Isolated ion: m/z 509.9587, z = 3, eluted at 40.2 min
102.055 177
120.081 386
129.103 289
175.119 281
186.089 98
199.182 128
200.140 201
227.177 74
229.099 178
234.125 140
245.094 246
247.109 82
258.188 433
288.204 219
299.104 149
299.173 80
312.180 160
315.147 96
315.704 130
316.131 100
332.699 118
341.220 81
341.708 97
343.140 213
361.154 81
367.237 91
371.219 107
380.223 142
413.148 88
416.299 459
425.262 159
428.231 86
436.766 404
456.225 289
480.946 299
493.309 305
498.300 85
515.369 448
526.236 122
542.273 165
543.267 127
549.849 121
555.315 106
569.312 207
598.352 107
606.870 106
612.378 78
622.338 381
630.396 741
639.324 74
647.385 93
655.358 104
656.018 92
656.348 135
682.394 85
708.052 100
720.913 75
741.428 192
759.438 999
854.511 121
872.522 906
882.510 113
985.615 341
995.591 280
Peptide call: N[-17.0265]FANLLLEDVKIR (confidence 70%); else none of these (confidence 30%)
Ions assigned:
mz,ion
175.12,y1
288.20,y2
416.30,y3
515.37,y4
258.19,y4²⁺
630.40,y5
315.70,y5²⁺
759.44,y6
380.22,y6²⁺
872.52,y7
436.77,y7²⁺
985.62,y8
493.31,y8²⁺
549.85,y9²⁺
606.87,y10²⁺
245.09,b2
316.13,b3
656.35,b6
200.14,y3-NH3²⁺
612.38,y5-H2O
741.43,y6-H2O
371.22,y6-H2O²⁺
854.51,y7-H2O
598.35,y10-NH3²⁺
299.10,b3-NH3
413.15,b4-NH3
526.24,b5-NH3
186.09,internal AN
199.18,internal LL-CO
227.18,internal LL
299.17,internal ANL
341.22,internal NLL
102.06,immonium E
120.08,immonium F

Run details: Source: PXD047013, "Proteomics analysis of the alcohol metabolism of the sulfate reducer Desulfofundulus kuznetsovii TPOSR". Derived from Desulfofundulus sp. TPOSR. Recorded for this sample: strain: TPOSR (DSM 110707); genome: GCF_011393055.1; material: cells; treatment: lactate (20 mM) as electron donor; time: mid-exponential phase. Proteins were digested with trypsin. MS2 spectra: HCD, acquired on Orbitrap Exploris 480.